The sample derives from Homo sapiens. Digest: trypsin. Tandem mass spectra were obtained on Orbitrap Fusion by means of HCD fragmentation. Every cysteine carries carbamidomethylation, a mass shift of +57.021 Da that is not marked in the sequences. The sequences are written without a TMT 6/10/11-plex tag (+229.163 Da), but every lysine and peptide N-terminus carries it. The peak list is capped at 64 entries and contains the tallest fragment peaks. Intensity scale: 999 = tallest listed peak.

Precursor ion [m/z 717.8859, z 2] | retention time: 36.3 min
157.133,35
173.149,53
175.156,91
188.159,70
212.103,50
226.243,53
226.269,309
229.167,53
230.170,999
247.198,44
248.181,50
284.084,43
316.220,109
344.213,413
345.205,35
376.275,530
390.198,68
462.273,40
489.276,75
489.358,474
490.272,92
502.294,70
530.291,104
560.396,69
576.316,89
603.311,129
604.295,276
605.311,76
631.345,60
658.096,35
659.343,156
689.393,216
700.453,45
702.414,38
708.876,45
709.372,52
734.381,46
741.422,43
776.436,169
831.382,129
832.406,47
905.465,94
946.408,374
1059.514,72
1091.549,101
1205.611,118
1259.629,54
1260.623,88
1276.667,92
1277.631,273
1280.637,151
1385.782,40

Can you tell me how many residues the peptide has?
Residues: 8.

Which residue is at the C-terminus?
Lysine, K.

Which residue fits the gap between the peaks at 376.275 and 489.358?
The two peaks differ by 113.083; this matches leucine or isoleucine (L/I), residue mass 113.084.

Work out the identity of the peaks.
  376.28 y1 +K
  489.36 y2 +I
  776.44 y5 +GDD
  1091.55 y7 +WE
  344.21 b1 +N
  530.29 b2 +W
  831.38 b5 +EGD
  946.41 b6 +D
  316.22 a1
  502.29 a2
  631.35 a3
  708.88 parent-H2O²⁺
  709.37 parent-NH3²⁺
  230.17 cleaved tag

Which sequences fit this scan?
1. NWEGDDIK - confident, 99%

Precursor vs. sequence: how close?
Theoretical m/z = 717.8851, thus error = +1.1 ppm.

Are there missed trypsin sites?
No missed sites.